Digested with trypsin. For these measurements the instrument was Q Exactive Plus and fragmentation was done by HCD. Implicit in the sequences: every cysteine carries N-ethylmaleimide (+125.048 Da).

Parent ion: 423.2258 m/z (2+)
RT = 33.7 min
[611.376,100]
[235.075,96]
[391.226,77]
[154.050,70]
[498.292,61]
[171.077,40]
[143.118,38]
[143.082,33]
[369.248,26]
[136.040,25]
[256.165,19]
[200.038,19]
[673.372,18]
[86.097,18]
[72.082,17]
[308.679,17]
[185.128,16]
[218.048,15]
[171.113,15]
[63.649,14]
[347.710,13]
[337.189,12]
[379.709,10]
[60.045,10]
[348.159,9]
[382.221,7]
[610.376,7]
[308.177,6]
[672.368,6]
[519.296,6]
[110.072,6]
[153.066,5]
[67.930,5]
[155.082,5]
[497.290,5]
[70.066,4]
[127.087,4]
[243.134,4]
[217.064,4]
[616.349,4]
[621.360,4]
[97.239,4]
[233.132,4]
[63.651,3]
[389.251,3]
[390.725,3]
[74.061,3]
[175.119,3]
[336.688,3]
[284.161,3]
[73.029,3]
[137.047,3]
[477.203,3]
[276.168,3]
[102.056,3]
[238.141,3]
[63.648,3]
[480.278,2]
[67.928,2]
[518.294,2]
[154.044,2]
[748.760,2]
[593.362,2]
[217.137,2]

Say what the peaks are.
185.128 (y1), 256.165 (y2), 369.248 (y3), 498.292 (y4), 611.376 (y5), 379.709 (y6++), 235.075 (b2), 348.159 (b3), 477.203 (b4), 480.278 (y4-H2O), 593.362 (y5-H2O), 347.710 (y6-CH4SO++), 171.077 (b2-CH4SO), 217.064 (b2-H2O), 284.161 (b3-CH4SO), 60.045 (a1), 391.226 (prec-CH4SO++), 243.134 (int(IE)), 86.097 (immonium L/I), 102.056 (immonium E)

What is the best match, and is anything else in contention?
1. SM[+15.9949]IEIAR[+10.0083] (confidence 0.99)

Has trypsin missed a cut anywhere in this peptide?
No missed sites.

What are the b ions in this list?
b2, b3 and b4.

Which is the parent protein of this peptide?
T-complex protein 1 subunit gamma (CCT3, P48605), residues 80 to 86.